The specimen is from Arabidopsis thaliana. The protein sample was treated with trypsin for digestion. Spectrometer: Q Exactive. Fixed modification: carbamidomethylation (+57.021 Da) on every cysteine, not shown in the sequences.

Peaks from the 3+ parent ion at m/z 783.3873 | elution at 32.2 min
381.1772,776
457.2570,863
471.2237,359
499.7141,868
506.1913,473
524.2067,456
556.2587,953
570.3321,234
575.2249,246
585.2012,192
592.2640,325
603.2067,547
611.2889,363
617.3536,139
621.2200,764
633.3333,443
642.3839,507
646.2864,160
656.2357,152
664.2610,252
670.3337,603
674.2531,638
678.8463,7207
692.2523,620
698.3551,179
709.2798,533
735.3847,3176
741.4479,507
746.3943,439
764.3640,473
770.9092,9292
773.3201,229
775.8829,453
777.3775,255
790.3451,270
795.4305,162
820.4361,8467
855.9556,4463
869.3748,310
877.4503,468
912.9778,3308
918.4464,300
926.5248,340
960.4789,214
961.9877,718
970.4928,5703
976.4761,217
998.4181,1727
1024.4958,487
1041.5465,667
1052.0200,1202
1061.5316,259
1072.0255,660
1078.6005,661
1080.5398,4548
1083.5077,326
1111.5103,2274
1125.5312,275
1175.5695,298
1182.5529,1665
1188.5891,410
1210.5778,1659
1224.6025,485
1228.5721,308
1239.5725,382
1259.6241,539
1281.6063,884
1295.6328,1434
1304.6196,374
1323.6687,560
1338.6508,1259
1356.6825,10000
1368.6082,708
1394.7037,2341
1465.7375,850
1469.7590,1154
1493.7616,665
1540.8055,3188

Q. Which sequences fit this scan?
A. STGYDNAVALPAGGRGDEEELVK (confidence 0.99)

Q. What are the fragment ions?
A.
y5 617.3536
y6 746.3943
y8 918.4464
y11 1188.5891
y12 1259.6241
y13 1356.6825
y13++ 678.8463
y14 1469.7590
y14++ 735.3847
y15 1540.8055
y15++ 770.9092
y16++ 820.4361
y17++ 855.9556
y18++ 912.9778
y19++ 970.4928
y20++ 1052.0200
y21++ 1080.5398
b5 524.2067
b7 709.2798
y13-H2O 1338.6508
y13-NH3++ 670.3337
y19-NH3++ 961.9877
y21-NH3++ 1072.0255
b5-H2O 506.1913
b6-NH3 621.2200
b7-NH3 692.2523
b8-H2O 790.3451
p-H2O+++ 777.3775